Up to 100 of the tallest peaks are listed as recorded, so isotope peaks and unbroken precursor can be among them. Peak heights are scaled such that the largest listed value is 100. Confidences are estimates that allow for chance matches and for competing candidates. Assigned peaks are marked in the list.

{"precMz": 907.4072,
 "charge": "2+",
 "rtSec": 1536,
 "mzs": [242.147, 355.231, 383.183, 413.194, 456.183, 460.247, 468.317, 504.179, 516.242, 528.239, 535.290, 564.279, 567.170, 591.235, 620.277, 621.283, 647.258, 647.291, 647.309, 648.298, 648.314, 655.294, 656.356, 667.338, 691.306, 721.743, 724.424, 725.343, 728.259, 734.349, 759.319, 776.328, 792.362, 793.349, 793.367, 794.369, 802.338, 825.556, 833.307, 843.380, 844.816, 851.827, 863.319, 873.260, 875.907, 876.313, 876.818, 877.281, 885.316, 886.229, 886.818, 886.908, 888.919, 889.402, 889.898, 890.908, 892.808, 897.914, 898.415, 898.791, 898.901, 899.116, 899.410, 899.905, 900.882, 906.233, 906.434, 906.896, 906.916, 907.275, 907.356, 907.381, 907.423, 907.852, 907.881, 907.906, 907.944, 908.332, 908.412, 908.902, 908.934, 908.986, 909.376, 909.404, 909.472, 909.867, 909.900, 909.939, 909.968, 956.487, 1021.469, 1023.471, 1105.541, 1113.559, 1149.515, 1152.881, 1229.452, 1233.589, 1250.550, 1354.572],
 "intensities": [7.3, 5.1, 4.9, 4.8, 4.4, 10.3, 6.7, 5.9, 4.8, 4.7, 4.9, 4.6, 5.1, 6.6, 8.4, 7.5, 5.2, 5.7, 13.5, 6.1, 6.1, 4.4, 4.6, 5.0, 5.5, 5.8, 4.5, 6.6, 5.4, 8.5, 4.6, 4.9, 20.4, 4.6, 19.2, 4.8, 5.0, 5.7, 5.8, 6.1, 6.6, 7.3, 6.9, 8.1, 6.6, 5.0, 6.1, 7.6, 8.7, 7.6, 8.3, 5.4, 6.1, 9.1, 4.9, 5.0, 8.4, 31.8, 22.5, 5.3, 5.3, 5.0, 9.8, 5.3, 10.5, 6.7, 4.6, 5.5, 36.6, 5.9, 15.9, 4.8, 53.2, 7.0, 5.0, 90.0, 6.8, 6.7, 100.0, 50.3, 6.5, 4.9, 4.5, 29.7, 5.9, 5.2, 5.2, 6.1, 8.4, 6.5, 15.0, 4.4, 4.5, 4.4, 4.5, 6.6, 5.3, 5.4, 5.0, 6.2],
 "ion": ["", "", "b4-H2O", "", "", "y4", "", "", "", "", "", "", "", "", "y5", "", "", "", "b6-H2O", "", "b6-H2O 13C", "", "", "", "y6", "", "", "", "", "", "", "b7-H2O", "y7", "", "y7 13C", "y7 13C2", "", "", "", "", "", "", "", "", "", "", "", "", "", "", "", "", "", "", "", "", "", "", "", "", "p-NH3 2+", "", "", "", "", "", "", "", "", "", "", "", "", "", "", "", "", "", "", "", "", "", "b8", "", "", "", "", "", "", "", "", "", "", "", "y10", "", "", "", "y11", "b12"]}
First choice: Q(deam)LGTYTEDITAC(cam)GQQK (55%); QLGTYTEDITAC(cam)GQQK via the M+1 peak (40%)
Neutral mass: 1812.800 Da

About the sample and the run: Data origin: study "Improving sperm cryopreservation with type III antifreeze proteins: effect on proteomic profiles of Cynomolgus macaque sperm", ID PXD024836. Experimental condition: organism: Macaca fascicularis; material: sperm. Proteins were digested with trypsin. The measurements were made on timsTOF Pro.